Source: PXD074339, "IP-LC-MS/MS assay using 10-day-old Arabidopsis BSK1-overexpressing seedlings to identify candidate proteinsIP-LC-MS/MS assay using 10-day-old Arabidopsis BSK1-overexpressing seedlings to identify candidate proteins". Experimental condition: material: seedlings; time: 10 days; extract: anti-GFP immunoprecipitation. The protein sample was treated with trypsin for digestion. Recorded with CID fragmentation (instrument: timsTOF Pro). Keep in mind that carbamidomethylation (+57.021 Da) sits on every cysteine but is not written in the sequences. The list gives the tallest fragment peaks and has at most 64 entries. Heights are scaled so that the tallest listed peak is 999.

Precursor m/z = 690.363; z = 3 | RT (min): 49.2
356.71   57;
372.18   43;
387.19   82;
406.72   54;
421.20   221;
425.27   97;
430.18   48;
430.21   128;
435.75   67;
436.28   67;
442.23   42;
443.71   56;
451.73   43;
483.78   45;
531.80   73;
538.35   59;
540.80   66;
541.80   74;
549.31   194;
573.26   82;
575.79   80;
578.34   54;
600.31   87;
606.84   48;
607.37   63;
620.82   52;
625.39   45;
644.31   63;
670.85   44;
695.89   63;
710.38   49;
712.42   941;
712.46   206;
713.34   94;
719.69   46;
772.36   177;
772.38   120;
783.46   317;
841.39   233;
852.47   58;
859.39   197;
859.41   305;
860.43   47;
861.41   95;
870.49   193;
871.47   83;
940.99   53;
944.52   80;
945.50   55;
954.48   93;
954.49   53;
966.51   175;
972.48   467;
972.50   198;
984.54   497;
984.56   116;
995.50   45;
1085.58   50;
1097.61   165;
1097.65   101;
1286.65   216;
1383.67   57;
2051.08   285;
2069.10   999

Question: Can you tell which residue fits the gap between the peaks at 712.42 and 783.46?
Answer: Gap of 71.04 observed, consistent with residue mass 71.04 for alanine (A).

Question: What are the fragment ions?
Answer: 425.27 = y3 +LHR, 538.35 = y4 +L, 625.39 = y5 +S, 712.42 = y6 +S, 356.71 = y6 2+, 783.46 = y7 +A, 870.49 = y8 +S, 435.75 = y8 2+, 984.54 = y9 +N, 1097.61 = y10 +I, 549.31 = y10 2+, 573.26 = b5, 644.31 = b6 +A, 772.36 = b7 +Q, 859.39 = b8 +S, 430.21 = b8 2+, 972.48 = b9 +I, 1085.58 = b10 +I, 600.31 = b11 2+ +N, 1286.65 = b12 +S, 607.37 = y5-H2O, 852.47 = y8-H2O, 966.51 = y9-H2O, 540.80 = y10-NH3 2+, 841.39 = b8-H2O, 421.20 = b8-H2O 2+, 954.48 = b9-H2O, 670.85 = b13-NH3 2+, 2069.10 = parent

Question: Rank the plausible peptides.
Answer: ATREDAQSIINSASSLLHR
Match probability: 0.99

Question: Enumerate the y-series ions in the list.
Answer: y3, y4, y5, y6, y7, y8, y9 and y10.

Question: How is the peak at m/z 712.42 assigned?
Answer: m/z 712.42 is due to y6, that is, the last 6 residues (SSLLHR), charge 1+.

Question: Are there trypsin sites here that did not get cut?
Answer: 1, located after R3.